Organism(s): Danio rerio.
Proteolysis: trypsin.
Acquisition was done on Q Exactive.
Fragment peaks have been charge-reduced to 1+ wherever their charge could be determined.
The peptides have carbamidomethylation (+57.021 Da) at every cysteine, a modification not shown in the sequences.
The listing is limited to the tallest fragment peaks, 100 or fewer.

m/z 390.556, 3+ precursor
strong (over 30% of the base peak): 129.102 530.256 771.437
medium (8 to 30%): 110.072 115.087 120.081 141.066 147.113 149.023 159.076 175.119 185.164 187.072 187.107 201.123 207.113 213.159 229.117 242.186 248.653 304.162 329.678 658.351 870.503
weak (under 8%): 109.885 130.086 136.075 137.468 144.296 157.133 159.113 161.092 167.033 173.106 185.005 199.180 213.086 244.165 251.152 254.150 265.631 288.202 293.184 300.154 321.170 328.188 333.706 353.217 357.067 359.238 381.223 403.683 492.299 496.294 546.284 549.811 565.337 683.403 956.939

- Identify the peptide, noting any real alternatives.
  ADLVLKPEER
Match confidence: firm, 99%

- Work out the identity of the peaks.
  175.119 is y1; 304.162 is y2; 530.256 is y4; 265.631 is y4++; 658.351 is y5; 329.678 is y5++; 771.437 is y6; 870.503 is y7; 492.299 is y8++; 549.811 is y9++; 187.072 is b2; 300.154 is b3; 321.170 is y5-NH3++; 159.076 is a2; 328.188 is int. DLV

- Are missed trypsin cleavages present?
  None.

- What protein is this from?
  Titin isoform X1 (ttn.1, A0AC58GHJ4), residues 8001 to 8010.

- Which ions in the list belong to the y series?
  y1, y2, y4, y5, y6, y7, y8 and y9.